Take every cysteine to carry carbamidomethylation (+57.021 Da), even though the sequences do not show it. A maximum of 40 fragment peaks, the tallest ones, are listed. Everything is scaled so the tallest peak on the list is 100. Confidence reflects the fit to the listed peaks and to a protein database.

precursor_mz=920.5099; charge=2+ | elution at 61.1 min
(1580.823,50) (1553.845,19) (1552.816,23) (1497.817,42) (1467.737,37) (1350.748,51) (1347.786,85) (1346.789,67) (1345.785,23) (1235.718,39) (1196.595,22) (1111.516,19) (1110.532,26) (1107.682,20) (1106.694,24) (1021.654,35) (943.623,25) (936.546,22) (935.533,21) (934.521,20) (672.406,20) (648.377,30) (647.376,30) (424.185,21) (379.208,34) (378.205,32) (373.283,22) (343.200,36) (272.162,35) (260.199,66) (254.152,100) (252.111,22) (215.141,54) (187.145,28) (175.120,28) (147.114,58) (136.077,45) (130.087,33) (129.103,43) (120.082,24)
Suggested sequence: GTLAFDEYGRPFLIIK
Probability correct: 0.99
PTMs: none
Monoisotopic mass: 1838.9931 Da
Precursor mass error: +6.6 ppm
Backbone bonds with an ion: 9 of 15
From protein: T-complex protein 1 subunit epsilon (CCT5, P48643)
Position in protein: 5-20
Species: Homo sapiens
Neutral mass: 1839.005 Da
Stretches of unproven order: G1-L3, E7-Y8, G9-R10, P11-L13
Identified fragments: y1 = 147.114 | y2 = 260.199 | y3 = 373.283 | y8 = 943.623 | y10 = 1235.718 | y11 = 1350.748 | y12 = 1497.817 | b3 = 272.162 | b4 = 343.200 | b10 = 1110.532 | b13 = 1467.737 | b14 = 1580.823 | y1-H2O = 129.103 | y1-NH3 = 130.087 | b3-H2O = 254.152 | a14 = 1552.816 | int(TL-CO) = 187.145 | int(TL) = 215.141 | immonium F = 120.082 | immonium Y = 136.077

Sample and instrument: Species of origin: Homo sapiens. The spectra were recorded with HCD fragmentation.